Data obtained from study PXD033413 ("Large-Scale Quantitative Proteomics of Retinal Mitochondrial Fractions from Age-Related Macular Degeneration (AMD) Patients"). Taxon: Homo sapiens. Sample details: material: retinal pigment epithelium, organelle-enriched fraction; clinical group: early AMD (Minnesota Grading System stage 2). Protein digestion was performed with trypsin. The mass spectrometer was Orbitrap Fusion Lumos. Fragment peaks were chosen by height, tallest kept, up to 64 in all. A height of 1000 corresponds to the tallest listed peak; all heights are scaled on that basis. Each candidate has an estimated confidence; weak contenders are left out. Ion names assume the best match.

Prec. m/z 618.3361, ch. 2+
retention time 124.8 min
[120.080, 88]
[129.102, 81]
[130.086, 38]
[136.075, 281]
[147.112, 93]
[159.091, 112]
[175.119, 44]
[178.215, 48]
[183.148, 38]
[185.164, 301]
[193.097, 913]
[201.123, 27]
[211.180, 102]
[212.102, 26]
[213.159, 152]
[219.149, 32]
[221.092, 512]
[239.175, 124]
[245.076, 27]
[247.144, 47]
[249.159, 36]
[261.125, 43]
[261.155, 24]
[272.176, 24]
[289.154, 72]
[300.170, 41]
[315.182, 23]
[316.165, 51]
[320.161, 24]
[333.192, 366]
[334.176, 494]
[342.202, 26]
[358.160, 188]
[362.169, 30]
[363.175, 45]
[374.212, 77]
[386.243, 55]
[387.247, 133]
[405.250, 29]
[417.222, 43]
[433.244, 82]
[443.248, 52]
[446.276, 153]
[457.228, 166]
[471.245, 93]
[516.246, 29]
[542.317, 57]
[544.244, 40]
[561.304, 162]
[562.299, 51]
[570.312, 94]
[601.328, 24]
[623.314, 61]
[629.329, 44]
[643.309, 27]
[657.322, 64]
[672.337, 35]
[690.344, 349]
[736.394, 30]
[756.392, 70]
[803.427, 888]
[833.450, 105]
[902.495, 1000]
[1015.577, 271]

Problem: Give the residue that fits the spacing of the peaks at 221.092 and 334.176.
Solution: gap=113.084; residue=leucine or isoleucine (L/I); residue mass=113.084

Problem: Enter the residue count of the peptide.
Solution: 10 residues.

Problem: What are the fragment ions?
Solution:
m/z 147.112: y1 +K
m/z 333.192: y2 +W
m/z 446.276: y3 +L
m/z 561.304: y4 +D
m/z 690.344: y5 +E
m/z 803.427: y6 +I
m/z 902.495: y7 +V
m/z 1015.577: y8 +I
m/z 221.092: b2 +GY
m/z 334.176: b3 +I
m/z 433.244: b4 +V
m/z 129.102: y1-18
m/z 130.086: y1-17
m/z 315.182: y2-18
m/z 672.337: y5-18
m/z 316.165: b3-18
m/z 193.097: a2
m/z 405.250: a4
m/z 185.164: int(IV-28)
m/z 213.159: int(IV)
m/z 245.076: int(ED)
m/z 272.176: int(LW-28)
m/z 300.170: int(LW)
m/z 342.202: int(VIE)
m/z 358.160: int(IED)
m/z 457.228: int(VIED)
m/z 471.245: int(IEDL)
m/z 136.075: imm Y
m/z 159.091: imm W

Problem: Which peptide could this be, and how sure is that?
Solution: {"GYIVIEDLWK": "firm"}

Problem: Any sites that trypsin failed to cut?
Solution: No site was missed.

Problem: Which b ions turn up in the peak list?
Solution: b2, b3 and b4.